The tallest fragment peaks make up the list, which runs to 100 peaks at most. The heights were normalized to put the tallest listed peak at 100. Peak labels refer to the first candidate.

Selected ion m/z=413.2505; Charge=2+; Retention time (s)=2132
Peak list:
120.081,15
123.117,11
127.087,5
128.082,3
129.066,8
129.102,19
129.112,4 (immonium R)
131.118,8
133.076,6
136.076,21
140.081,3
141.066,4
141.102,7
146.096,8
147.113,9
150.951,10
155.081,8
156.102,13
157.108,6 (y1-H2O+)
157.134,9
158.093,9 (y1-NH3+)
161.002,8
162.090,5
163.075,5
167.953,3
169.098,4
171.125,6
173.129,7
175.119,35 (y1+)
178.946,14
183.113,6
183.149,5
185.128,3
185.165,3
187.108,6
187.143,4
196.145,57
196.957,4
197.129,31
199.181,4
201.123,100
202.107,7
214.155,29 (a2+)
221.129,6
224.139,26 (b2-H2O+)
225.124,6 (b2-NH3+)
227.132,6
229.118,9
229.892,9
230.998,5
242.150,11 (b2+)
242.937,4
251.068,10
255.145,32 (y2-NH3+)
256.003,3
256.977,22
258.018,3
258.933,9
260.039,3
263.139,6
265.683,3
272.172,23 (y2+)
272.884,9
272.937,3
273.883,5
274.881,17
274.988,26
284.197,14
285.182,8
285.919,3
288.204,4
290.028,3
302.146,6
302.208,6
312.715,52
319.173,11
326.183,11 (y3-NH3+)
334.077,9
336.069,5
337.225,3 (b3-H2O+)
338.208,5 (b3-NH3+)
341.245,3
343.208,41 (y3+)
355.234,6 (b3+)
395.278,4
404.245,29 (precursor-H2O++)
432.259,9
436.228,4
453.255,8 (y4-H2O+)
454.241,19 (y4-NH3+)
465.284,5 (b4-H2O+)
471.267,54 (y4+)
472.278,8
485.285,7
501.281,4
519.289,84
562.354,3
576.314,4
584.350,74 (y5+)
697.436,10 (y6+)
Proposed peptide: QLLQAPR (99%)
PTMs: none
Formula: C36H64N12O10
Theoretical neutral mass: 824.4868 Da
Precursor mass error: -0.5 ppm
Matched intensity: 34%
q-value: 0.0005
Source protein: Protein transport protein SEC23 (PTSG_01526, F2U0L5)
Position in protein: 693-699
Order taken from the database: none

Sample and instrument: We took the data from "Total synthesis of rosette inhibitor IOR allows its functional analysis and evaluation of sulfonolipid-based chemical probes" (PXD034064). The peptides come from proteins digested with trypsin.